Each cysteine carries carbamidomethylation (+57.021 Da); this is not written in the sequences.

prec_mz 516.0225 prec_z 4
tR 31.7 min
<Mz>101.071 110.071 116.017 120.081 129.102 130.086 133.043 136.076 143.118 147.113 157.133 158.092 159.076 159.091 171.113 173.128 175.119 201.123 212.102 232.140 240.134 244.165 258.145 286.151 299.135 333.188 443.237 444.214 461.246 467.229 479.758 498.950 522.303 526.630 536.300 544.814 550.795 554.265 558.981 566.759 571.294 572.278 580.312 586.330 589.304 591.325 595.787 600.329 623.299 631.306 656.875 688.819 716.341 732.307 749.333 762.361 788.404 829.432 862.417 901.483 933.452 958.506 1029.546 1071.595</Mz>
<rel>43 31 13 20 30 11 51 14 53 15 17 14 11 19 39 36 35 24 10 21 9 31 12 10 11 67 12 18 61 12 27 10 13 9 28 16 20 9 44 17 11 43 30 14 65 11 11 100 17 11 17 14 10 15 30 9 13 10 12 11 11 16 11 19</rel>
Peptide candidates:
1. VASLLEHHALQLCQQTGR (prob. 0.99)
Calculated mass: 2060.0585 Da
Precursor error: +1.1 ppm
Cleavages seen: 11 of 17
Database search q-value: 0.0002
Organism: Homo sapiens
Observed mass: 2060.061 Da
Residues whose order the peaks leave open: V1-A2, L4-A9
Fragment assignments: b11²⁺ = 600.329, y3 = 333.188, y5 = 589.304, y4 = 461.246, a2 = 143.118, immonium C(cam) = 133.043, y5-NH3 = 572.278, immonium Q = 101.071, b2 = 171.113, int(SL-CO) = 173.128, y1 = 175.119, immonium H = 110.071, y6 = 749.333, b10²⁺ = 536.300, b9²⁺ = 479.758, int(SL) = 201.123, y2 = 232.140, b10 = 1071.595, b12²⁺ = 656.875, b9 = 958.506, y6-NH3 = 732.307, y1-NH3 = 158.092, y4-H2O = 443.237, y7 = 862.417, b3 = 258.145, y5-H2O = 571.294, b11-H2O²⁺ = 591.325, int(AS) = 159.076, y5-H2O²⁺ = 286.151, y12-NH3²⁺ = 716.341, b3-H2O = 240.134

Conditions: The sample under study is from Homo sapiens. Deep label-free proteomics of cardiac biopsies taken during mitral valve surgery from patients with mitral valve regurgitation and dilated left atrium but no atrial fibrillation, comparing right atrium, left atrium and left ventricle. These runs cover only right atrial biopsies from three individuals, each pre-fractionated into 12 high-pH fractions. Experimental condition: material: right atrium biopsy; clinical group: mitral valve regurgitation; fraction: 5. The digesting enzyme was trypsin. Data were collected with HCD fragmentation on Q Exactive.